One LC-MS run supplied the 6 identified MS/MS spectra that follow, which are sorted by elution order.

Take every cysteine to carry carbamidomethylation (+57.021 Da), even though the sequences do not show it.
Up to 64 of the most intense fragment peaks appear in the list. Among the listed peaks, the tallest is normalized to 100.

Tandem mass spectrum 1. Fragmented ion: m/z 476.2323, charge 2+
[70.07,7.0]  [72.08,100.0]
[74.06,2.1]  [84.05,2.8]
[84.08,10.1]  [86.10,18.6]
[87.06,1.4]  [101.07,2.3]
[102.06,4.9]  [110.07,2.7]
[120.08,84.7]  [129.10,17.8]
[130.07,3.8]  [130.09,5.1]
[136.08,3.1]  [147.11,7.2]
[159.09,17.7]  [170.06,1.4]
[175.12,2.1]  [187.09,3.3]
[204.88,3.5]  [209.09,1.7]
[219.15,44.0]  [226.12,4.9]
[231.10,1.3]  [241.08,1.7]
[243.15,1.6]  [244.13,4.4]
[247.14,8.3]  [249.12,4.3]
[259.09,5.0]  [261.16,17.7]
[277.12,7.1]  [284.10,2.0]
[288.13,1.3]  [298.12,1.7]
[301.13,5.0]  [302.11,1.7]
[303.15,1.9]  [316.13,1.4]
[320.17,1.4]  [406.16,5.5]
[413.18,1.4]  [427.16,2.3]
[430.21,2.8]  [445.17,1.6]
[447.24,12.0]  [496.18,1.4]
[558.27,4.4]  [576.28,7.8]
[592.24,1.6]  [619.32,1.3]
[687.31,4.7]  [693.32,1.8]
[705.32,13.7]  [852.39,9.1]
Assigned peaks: y(1) = 147.11 | y(2) = 261.16 | y(3) = 447.24 | y(4) = 576.28 | y(5) = 705.32 | y(6) = 852.39 | b(2) = 247.14 | y(1)-H2O = 129.10 | y(1)-NH3 = 130.09 | y(2)-H2O = 243.15 | y(2)-NH3 = 244.13 | y(3)-NH3 = 430.21 | y(4)-H2O = 558.27 | y(5)-H2O = 687.31 | a(2) = 219.15 | int EE-CO = 231.10 | int EE-H2O = 241.08 | int FE-CO = 249.12 | int EE = 259.09 | int FE = 277.12 | int EW-CO = 288.13 | int EW-H2O = 298.12 | int WN = 301.13 | int EW = 316.13 | int FEE = 406.16 | int EEW-H2O = 427.16 | int EEW = 445.17 | int FEEW = 592.24 | Imm-V = 72.08 | Imm-E-H2O = 84.05 | Imm-K-NH3 = 84.08 | Imm-N = 87.06 | Imm-E = 102.06 | Imm-F = 120.08 | Imm-W = 159.09
Candidate peptides:
1. VFEEWNK | very strong, 99%

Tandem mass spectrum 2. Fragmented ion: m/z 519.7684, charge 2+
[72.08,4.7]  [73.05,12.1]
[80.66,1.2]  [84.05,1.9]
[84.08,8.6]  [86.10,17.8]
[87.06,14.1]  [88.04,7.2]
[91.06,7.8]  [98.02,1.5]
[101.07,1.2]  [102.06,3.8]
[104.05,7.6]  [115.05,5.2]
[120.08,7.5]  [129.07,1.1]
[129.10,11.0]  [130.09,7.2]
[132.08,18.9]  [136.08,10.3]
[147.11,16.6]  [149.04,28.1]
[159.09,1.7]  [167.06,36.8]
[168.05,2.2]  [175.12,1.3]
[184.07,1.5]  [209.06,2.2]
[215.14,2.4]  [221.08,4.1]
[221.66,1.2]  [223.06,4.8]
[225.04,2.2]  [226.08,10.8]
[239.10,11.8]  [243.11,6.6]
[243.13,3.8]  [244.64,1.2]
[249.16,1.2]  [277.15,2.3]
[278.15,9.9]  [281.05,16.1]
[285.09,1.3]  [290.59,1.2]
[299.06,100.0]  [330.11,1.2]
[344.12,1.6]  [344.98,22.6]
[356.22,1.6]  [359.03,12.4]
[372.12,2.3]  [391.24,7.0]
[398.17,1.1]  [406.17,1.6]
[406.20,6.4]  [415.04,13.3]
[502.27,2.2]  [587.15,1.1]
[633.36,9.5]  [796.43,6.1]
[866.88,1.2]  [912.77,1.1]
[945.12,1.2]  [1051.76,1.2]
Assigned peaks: y(1) = 147.11 | y(2) = 278.15 | y(3) = 391.24 | y(5) = 633.36 | y(6) = 796.43 | b(2) = 243.11 | b(3) = 406.17 | y(1)-H2O = 129.10 | y(1)-NH3 = 130.09 | y(4)-H2O = 502.27 | b(2)-NH3 = 226.08 | a(1) = 87.06 | int LEI = 356.22 | int YLE = 406.20 | Imm-E-H2O = 84.05 | Imm-K-NH3 = 84.08 | Imm-L/I = 86.10 | Imm-Q = 101.07 | Imm-E = 102.06 | Imm-M = 104.05 | Imm-Y = 136.08
Candidate peptides:
1. NQYLEIMK | very strong, 99%

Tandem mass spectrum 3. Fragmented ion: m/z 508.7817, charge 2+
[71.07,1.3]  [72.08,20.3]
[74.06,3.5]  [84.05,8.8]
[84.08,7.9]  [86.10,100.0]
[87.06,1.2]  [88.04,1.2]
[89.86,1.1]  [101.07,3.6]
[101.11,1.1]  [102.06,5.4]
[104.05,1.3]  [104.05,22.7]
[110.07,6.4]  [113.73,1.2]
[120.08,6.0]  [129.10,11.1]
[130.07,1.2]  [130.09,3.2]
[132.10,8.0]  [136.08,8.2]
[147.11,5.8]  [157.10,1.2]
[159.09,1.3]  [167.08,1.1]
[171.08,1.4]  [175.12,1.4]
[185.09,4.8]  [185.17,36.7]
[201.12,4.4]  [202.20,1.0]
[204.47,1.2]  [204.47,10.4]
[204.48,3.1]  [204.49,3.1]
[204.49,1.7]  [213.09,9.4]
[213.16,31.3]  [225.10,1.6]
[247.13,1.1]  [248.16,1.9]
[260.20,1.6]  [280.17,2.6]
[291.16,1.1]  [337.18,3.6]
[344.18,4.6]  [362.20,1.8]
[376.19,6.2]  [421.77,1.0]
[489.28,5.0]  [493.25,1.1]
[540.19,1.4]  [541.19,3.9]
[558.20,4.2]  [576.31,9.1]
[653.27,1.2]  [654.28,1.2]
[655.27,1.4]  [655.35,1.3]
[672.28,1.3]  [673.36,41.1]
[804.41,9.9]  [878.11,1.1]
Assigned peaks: y(1) = 175.12 | y(4) = 376.19 | y(5) = 489.28 | y(6) = 576.31 | y(7) = 673.36 | y(7)^2 = 337.18 | y(8) = 804.41 | b(2) = 213.16 | y(7)-H2O = 655.35 | a(2) = 185.17 | int PS-CO = 157.10 | int PS-H2O = 167.08 | int PS = 185.09 | int SL = 201.12 | Imm-V = 72.08 | Imm-L/I = 86.10 | Imm-M = 104.05
Candidate peptides:
1. LVMPSLGSGR | very strong, 99%

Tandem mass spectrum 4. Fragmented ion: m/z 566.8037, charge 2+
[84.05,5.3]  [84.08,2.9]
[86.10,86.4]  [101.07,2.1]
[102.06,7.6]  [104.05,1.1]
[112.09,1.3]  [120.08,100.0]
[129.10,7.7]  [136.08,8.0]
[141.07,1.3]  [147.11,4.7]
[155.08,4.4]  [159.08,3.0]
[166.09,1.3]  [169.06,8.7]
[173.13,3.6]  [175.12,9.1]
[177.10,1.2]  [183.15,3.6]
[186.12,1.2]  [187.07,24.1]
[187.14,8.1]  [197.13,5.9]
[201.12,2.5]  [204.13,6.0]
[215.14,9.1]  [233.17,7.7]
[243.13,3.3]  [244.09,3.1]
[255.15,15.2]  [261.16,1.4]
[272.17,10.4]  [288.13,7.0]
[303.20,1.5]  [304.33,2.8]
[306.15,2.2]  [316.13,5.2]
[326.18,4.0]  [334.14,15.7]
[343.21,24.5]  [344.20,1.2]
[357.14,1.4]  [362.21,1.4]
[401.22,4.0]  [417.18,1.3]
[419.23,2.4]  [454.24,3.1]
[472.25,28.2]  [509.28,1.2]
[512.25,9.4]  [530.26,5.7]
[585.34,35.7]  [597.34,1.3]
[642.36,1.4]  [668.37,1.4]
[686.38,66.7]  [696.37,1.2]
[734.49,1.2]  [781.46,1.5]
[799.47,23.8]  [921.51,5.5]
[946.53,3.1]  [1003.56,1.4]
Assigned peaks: y(1) = 175.12 | y(2) = 272.17 | y(3) = 343.21 | y(4) = 472.25 | y(5) = 585.34 | y(6) = 686.38 | y(7) = 799.47 | y(8) = 946.53 | y(9) = 1003.56 | b(2) = 187.07 | b(3) = 334.14 | y(2)-NH3 = 255.15 | y(3)-NH3 = 326.18 | y(4)-H2O = 454.24 | y(6)-H2O = 668.37 | y(7)-H2O = 781.46 | b(2)-H2O = 169.06 | b(3)-H2O = 316.13 | b(5)-H2O = 530.26 | a(1) = 102.06 | a(2) = 159.08 | a(3) = 306.15 | int LT-CO = 187.14 | int LT-H2O = 197.13 | int LT = 215.14 | int FL-CO = 233.17 | int IE = 243.13 | int FL = 261.16 | int FLT-H2O = 344.20 | int FLT = 362.21 | int GFLT = 419.23 | Imm-E-H2O = 84.05 | Imm-L/I = 86.10 | Imm-R-NH3 = 112.09 | Imm-F = 120.08
Candidate peptides:
1. EGFLTIEAPR | very strong, 99%

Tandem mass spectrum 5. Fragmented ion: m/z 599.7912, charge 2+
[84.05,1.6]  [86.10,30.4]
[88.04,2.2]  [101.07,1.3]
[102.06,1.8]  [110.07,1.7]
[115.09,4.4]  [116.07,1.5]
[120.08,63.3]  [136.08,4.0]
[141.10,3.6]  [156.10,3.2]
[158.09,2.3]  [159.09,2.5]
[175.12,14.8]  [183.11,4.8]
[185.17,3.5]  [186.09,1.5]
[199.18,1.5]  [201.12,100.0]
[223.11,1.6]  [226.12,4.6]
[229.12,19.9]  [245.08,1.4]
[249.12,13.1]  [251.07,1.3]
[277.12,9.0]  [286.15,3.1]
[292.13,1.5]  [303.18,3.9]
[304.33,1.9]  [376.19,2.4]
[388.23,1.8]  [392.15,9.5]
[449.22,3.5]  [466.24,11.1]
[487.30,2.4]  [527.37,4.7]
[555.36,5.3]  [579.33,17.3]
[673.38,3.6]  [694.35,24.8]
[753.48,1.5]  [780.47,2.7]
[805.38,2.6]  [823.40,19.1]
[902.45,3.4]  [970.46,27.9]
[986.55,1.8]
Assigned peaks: y(1) = 175.12 | y(2) = 303.18 | y(3) = 466.24 | y(4) = 579.33 | y(5) = 694.35 | y(6) = 823.40 | y(7) = 970.46 | b(2) = 229.12 | b(3) = 376.19 | y(1)-NH3 = 158.09 | y(2)-NH3 = 286.15 | y(3)-NH3 = 449.22 | y(6)-H2O = 805.38 | a(1) = 88.04 | a(2) = 201.12 | int ED = 245.08 | int FE-CO = 249.12 | int FE = 277.12 | int YQ = 292.13 | int FED = 392.15 | Imm-E-H2O = 84.05 | Imm-L/I = 86.10 | Imm-Q = 101.07 | Imm-E = 102.06 | Imm-F = 120.08 | Imm-Y = 136.08
Candidate peptides:
1. DIFEDIYQR | very strong, 99%

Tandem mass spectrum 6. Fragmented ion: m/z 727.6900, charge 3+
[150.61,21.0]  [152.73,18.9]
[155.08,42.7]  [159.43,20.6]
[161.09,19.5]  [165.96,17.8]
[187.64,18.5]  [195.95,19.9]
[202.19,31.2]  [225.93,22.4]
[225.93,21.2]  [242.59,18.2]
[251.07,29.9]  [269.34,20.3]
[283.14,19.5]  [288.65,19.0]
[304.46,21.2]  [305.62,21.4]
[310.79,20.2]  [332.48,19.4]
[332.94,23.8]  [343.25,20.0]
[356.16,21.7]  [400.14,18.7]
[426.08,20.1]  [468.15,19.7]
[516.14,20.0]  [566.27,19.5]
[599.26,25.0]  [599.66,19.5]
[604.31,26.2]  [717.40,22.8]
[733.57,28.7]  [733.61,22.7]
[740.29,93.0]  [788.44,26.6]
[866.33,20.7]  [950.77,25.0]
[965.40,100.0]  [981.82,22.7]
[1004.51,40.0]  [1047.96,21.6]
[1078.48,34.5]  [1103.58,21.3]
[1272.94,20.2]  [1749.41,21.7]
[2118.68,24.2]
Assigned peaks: y(4) = 604.31 | y(5) = 717.40 | y(6) = 788.44 | y(8) = 1004.51 | y(9) = 1103.58 | b(2) = 155.08 | b(11) = 965.40 | b(12) = 1078.48
Candidate peptides:
1. GPAPPGDGSNDIVSEALYFFK | strong, 90%

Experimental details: The protease here was trypsin. Instrument: Q Exactive.